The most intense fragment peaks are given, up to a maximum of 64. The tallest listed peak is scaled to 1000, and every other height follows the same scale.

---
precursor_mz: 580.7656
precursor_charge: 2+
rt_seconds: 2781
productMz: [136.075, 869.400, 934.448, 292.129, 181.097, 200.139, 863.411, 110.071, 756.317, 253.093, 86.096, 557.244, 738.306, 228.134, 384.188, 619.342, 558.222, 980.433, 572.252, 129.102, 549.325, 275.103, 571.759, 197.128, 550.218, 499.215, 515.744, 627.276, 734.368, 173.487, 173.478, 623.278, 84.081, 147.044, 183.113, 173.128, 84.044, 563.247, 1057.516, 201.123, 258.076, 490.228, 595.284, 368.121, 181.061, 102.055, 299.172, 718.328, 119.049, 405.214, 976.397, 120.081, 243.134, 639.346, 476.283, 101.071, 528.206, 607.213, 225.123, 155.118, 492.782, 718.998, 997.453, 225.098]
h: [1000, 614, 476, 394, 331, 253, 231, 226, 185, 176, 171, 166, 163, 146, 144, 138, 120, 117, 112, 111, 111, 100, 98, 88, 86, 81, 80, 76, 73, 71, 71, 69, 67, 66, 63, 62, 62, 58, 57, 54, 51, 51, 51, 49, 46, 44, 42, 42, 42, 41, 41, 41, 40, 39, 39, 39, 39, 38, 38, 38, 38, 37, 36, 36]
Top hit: YQLEQDHDL [0.99]
Modified residues: none | Precursor error: +1.8 ppm | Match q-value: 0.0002 | Protein's organism: Homo sapiens | Neutral mass: 1159.517 Da | Order not fixed by the main ion series: H7-L9
Matched peaks:
y3 384.188
y4 499.215
y5 627.276
y6 756.317
y7 869.400
y8 997.453
b2 292.129
b3 405.214
y6-H2O 738.306
y8-NH3 980.433
y8-H2O 2+ 490.228
b2-NH3 275.103
precursor-H2O 2+ 571.759
precursor-NH3 2+ 572.252
int DH-CO 225.098
int LE-H2O 225.123
int LE 243.134
int DH 253.093
int DHD 368.121
imm E-H2O 84.044
imm L/I 86.096
imm Q 101.071
imm E 102.055
imm H 110.071
imm Y 136.075
Probably co-isolated: NLAEDTRTEL/2 at m/z 581.29, with b2 228.134, b3 299.172, y5 619.342, y6 734.368, y7 863.411, y8 934.448

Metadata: The sample derives from Homo sapiens. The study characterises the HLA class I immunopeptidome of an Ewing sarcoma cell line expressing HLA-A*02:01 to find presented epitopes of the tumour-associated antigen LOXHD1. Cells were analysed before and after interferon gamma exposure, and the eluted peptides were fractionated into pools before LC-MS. Recorded for this sample: run type: fraction series; strain: SK-N-MC expressing HLA-A*02:01; material: cells; health: Ewing sarcoma; treatment: interferon gamma; dose: 100 IU/mL; time: 24 h; extract: HLA class I peptides (bb7.2 immunoprecipitation); fraction: 5. No protease digestion was performed before the peptides were measured. Measured on Orbitrap Fusion (HCD).